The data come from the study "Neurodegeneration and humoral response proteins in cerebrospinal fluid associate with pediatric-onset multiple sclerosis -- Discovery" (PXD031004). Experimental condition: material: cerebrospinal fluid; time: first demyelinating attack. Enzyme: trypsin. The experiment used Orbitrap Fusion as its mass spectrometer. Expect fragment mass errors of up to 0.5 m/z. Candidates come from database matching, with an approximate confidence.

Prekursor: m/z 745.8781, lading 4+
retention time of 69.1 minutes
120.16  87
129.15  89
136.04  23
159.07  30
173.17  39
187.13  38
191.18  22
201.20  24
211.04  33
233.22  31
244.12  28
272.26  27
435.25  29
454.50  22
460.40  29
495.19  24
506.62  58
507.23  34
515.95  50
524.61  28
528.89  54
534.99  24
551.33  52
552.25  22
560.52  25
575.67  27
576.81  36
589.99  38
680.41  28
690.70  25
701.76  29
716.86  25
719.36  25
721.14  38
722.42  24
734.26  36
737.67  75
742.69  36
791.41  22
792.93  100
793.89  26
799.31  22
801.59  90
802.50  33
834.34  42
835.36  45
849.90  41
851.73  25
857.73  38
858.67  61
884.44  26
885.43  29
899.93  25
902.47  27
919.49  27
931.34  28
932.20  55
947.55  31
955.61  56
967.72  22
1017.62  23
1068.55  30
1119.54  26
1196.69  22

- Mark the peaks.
  120.16 (F immonium), 136.04 (Y immonium), 272.26 (y2), 435.25 (y3), 534.99 (y9^2+ or y13^3+), 560.52 (b10^2+), 680.41 (y11^2+), 690.70 (b12^2+), 721.14 (y6), 737.67 (y12^2+), 801.59 (y13^2+), 834.34 (b7), 851.73 (y21^3+), 857.73 (y14^2+), 884.44 (y7), 919.49 (a8), 931.34 (y15^2+), 947.55 (b8), 955.61 (y8), 1017.62 (y17^2+), 1068.55 (y9), 1119.54 (b10), 1196.69 (y10)

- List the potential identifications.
  NTGREEFLTAFLQNYQLAYSKAYPR (very strong)

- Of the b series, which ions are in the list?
  b7, b8, b10 and b12.

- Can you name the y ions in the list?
  y2, y3, y6, y7, y8, y9, y10, y11, y12, y13, y14, y15, y17 and y21.